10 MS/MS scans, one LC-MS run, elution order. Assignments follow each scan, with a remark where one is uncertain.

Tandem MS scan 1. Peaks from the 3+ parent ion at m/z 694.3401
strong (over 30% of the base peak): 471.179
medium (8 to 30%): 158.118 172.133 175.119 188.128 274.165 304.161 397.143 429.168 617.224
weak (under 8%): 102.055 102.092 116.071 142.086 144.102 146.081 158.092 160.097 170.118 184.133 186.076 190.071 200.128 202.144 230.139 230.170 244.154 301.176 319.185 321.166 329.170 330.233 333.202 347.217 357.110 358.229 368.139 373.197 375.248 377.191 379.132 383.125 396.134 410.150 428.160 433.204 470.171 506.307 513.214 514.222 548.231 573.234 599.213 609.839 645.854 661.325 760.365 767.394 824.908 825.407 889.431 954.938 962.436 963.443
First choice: (tmt)-QGTEDTK(tmt)AEDDEER
Assignment confidence: 0.90
Assignments: 102.055 (imm(E)), 158.092 (y1-NH3), 175.119 (y1), 230.170 (intact tag), 304.161 (y2), 330.233 (a1), 358.229 (b1), 433.204 (y3), 548.231 (y4), 609.839 (b7++), 661.325 (y9++), 760.365 (b5), 767.394 (b10++), 824.908 (b11++), 889.431 (b12++)

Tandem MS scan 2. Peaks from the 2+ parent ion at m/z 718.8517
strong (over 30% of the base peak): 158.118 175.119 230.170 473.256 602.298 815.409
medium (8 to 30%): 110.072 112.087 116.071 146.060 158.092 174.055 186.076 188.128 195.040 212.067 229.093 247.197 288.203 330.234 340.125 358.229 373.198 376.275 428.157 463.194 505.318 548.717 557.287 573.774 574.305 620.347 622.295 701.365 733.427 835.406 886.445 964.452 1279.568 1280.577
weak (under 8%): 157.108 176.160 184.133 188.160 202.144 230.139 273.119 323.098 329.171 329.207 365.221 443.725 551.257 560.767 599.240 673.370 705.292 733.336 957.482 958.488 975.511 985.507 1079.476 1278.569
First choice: (tmt)-QDEVNAAW(kyn)DR
Assignment confidence: 0.90
Assignments: 112.087 (imm(R-NH3)), 157.108 (y1-H2O), 158.092 (y1-NH3), 175.119 (y1), 230.170 (intact tag), 273.119 (y2-NH3), 330.234 (a1), 358.229 (b1), 463.194 (y3-NH3), 473.256 (b2), 551.257 (y4), 574.305 (a3), 602.298 (b3), 622.295 (y5), 673.370 (a4), 701.365 (b4), 815.409 (b5), 835.406 (y7), 886.445 (b6), 957.482 (b7), 958.488 (b7 isotope), 964.452 (y8), 1079.476 (y9)

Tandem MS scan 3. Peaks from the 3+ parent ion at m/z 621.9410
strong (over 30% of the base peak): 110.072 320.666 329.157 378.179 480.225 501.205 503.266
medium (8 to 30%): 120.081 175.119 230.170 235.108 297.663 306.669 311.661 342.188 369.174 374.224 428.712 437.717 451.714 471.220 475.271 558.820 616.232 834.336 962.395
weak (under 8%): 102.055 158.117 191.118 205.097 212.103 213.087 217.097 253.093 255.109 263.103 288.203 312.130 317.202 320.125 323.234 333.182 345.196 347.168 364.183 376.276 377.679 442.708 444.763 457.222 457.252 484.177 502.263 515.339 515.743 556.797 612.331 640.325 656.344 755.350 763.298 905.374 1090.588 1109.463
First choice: (tmt)-SGEHDFGAAFDGDGD(-h2o)R
Assignment confidence: 0.90
Assignments: 102.055 (imm(E)), 110.072 (imm(H)), 120.081 (imm(F)), 175.119 (y1), 205.097 (int FG), 230.170 (intact tag), 235.108 (int DF-CO), 253.093 (int HD), 255.109 (y2-NH3), 263.103 (int DF), 311.661 (b4-H2O++), 312.130 (y3-NH3), 317.202 (b1), 320.125 (int DFG), 320.666 (b4++), 329.157 (y3), 369.174 (b5-H2O++), 374.224 (b2), 378.179 (b5++), 442.708 (b6-H2O++), 451.714 (b6++), 471.220 (b7-H2O++), 475.271 (a3), 480.225 (b7++), 484.177 (y5-NH3), 501.205 (y5), 503.266 (b3), 515.743 (b8++), 612.331 (a4), 616.232 (y6), 640.325 (b4), 755.350 (b5), 763.298 (y7), 834.336 (y8), 905.374 (y9), 962.395 (y10), 1109.463 (y11)

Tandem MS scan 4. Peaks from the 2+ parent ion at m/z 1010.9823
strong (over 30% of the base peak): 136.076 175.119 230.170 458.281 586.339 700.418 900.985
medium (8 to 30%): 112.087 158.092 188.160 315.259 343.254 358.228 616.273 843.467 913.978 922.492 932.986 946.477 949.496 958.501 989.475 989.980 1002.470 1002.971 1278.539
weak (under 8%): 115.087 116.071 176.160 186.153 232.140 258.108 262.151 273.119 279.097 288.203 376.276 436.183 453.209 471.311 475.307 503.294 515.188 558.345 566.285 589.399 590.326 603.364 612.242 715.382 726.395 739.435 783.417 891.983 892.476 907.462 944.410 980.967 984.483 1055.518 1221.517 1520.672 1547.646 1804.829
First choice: (tmt)-LDQ(deam)RGYNAQEYYDR
Assignment confidence: 0.90
Assignments: 112.087 (imm(R-NH3)), 136.076 (imm(Y)), 158.092 (y1-NH3), 175.119 (y1), 230.170 (intact tag), 258.108 (int QE), 273.119 (y2-NH3), 279.097 (int YD), 315.259 (a1), 343.254 (b1), 436.183 (y3-NH3), 453.209 (y3), 458.281 (b2), 566.285 (b8-NH3++), 616.273 (y4), 726.395 (b4-NH3), 783.417 (b5-NH3), 944.410 (y7), 946.477 (b6-NH3), 1002.470 (p-NH3++), 1002.971 (p-NH3++ isotope), 1221.517 (y9), 1278.539 (y10)

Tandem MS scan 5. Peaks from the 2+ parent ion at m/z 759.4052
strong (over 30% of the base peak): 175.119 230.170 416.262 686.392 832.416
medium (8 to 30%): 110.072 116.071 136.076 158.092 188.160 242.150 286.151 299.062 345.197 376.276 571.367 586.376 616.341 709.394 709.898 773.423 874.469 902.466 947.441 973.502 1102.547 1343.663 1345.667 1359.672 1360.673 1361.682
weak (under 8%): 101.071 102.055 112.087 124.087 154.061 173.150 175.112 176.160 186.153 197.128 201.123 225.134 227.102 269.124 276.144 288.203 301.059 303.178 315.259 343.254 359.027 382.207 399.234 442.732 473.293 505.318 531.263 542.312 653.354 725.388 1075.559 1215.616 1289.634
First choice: (tmt)-LK(succ)DSEAELQR
Assignment confidence: 0.90
Assignments: 101.071 (imm(Q)), 102.055 (imm(E)), 112.087 (imm(R-NH3)), 158.092 (y1-NH3), 175.119 (y1), 230.170 (intact tag), 242.150 (int LQ), 286.151 (y2-NH3), 303.178 (y2), 315.259 (a1), 343.254 (b1), 399.234 (y3-NH3), 416.262 (y3), 442.732 (b5-H2O++), 571.367 (b2), 616.341 (y5), 686.392 (b3), 773.423 (b4), 832.416 (y7), 874.469 (a5), 902.466 (b5), 947.441 (y8), 973.502 (b6), 1102.547 (b7)

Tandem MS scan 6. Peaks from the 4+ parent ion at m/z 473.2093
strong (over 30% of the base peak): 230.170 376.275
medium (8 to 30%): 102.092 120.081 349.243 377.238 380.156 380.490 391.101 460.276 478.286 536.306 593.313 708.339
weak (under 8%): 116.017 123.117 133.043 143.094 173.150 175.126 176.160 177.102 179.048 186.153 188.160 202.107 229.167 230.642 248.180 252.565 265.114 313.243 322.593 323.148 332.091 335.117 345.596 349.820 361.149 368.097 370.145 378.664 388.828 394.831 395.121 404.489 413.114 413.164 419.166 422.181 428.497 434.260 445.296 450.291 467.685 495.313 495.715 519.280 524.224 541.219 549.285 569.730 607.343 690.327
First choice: (tmt)-FTDDTFC(cam)EAC(cam)K(tmt) with a calcium ion in place of two protons (+37.947 Da) (unlocalised)
Assignment confidence: 0.90
Assignments: 120.081 (imm(F)), 133.043 (imm(C(cam))), 230.170 (intact tag), 349.243 (a1), 376.275 (y1), 377.238 (b1), 378.664 (y4-H2O++), 450.291 (a2), 460.276 (b2-H2O), 467.685 (y5++), 478.286 (b2), 519.280 (y2-NH3), 536.306 (y2), 541.219 (y6++), 593.313 (b3), 607.343 (y3), 690.327 (b4-H2O), 708.339 (b4)

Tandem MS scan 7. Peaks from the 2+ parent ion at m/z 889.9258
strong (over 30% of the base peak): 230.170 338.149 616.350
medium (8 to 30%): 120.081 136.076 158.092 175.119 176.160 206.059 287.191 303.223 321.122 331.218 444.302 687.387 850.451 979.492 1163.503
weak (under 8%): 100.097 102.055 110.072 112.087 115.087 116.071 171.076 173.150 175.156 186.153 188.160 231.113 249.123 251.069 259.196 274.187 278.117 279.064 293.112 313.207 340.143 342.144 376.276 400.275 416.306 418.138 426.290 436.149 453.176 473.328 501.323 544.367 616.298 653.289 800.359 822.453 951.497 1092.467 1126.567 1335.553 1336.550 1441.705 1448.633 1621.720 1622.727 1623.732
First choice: (tmt)-TLGDAYEFTVDM(diox)R
Assignment confidence: 0.90
Assignments: 102.055 (imm(E)), 112.087 (imm(R-NH3)), 120.081 (imm(F)), 136.076 (imm(Y)), 158.092 (y1-NH3), 175.119 (y1), 230.170 (intact tag), 231.113 (int FT-H2O), 249.123 (int FT), 251.069 (int DM(diox)-CO), 279.064 (int DM(diox)), 293.112 (int YE), 303.223 (a1), 321.122 (y2-NH3), 331.218 (b1), 338.149 (y2), 416.306 (a2), 426.290 (b2-H2O), 436.149 (y3-NH3), 444.302 (b2), 453.176 (y3), 473.328 (a3), 501.323 (b3), 616.350 (b4), 653.289 (y5), 687.387 (b5), 800.359 (y6), 822.453 (a6), 850.451 (b6), 951.497 (a7), 979.492 (b7), 1092.467 (y8), 1126.567 (b8), 1163.503 (y9), 1335.553 (y11), 1336.550 (y11 isotope), 1441.705 (b11), 1448.633 (y12)

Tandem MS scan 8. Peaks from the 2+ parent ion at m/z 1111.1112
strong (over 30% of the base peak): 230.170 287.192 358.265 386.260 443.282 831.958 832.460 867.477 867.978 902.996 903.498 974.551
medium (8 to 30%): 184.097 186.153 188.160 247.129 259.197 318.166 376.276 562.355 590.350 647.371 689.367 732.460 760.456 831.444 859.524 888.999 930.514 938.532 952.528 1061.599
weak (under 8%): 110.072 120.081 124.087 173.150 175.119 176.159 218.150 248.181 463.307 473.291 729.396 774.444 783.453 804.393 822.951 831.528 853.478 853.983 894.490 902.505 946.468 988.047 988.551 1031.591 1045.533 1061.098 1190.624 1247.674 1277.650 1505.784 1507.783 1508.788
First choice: no reliable match

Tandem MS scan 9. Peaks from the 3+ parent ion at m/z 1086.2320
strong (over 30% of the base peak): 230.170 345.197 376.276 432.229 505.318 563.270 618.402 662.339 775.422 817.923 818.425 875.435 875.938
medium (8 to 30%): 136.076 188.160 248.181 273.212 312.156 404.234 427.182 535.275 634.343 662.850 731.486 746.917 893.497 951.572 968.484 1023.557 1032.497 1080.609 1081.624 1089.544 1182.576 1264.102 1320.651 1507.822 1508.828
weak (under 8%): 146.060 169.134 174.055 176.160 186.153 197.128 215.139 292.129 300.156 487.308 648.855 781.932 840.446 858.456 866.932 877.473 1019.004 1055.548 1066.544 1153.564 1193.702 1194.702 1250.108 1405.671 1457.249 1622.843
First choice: (tmt)-DSMVLTW(kyn)TRPVDDGGAEIEGYILEK(tmt)
Assignment confidence: 0.90
Assignments: 136.076 (imm(Y)), 169.134 (int PV-CO), 197.128 (int PV), 215.139 (int LT), 230.170 (intact tag), 292.129 (int TW(kyn)), 300.156 (int IEG), 312.156 (int PVD), 345.197 (b1), 376.276 (y1), 404.234 (a2), 427.182 (int PVDD), 432.229 (b2), 487.308 (y2-H2O), 505.318 (y2), 535.275 (a3), 563.270 (b3), 618.402 (y3), 634.343 (a4), 662.339 (b4), 731.486 (y4), 775.422 (b5), 817.923 (b12++), 818.425 (b12++ isotope), 858.456 (b6-H2O), 866.932 (b13-NH3++), 875.435 (b13++), 875.938 (b13++ isotope), 951.572 (y6), 1032.497 (b17++), 1066.544 (b7), 1080.609 (y7), 1153.564 (b19++), 1193.702 (y8), 1194.702 (y8 isotope), 1507.822 (y12), 1508.828 (y12 isotope), 1622.843 (y13)

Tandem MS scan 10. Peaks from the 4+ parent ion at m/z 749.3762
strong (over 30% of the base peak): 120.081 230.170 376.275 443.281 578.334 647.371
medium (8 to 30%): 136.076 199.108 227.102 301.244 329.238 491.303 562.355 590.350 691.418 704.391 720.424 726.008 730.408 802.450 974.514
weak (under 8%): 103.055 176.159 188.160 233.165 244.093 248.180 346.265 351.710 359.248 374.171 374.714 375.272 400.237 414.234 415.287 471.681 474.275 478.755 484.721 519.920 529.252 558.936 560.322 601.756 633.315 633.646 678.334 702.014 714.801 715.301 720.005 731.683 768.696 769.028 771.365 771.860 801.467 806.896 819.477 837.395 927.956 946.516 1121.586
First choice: (tmt)-VNFGTPEFLSPEVVNYDQISDK(tmt) and a calcium ion in place of two protons (+37.947 Da), position not fixed by the fragments
Assignment confidence: 0.90
Assignments: 120.081 (imm(F)), 136.076 (imm(Y)), 199.108 (int TP), 227.102 (int PE), 230.170 (intact tag), 301.244 (a1), 329.238 (b1), 359.248 (y1-NH3), 374.171 (int PEF), 376.275 (y1), 415.287 (a2), 443.281 (b2), 474.275 (y2-NH3), 491.303 (y2), 560.322 (y3-H2O), 562.355 (a3), 578.334 (y3), 590.350 (b3), 647.371 (b4), 691.418 (y4), 730.408 (b5-H2O), 801.467 (y5-H2O), 802.450 (y5-NH3), 819.477 (y5), 837.395 (y12++), 946.516 (a7), 974.514 (b7), 1121.586 (b8)

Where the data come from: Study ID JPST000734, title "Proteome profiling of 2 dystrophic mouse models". The sample analysed here came from Mus musculus. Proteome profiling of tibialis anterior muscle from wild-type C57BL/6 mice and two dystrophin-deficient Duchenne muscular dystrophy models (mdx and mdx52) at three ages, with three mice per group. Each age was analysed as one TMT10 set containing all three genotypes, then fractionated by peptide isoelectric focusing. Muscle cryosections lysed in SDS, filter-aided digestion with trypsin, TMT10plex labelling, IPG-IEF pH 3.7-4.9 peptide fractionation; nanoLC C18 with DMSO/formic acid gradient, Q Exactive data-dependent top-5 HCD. The peptides come from proteins digested with trypsin. Which instrument and fragmentation? Q Exactive and HCD.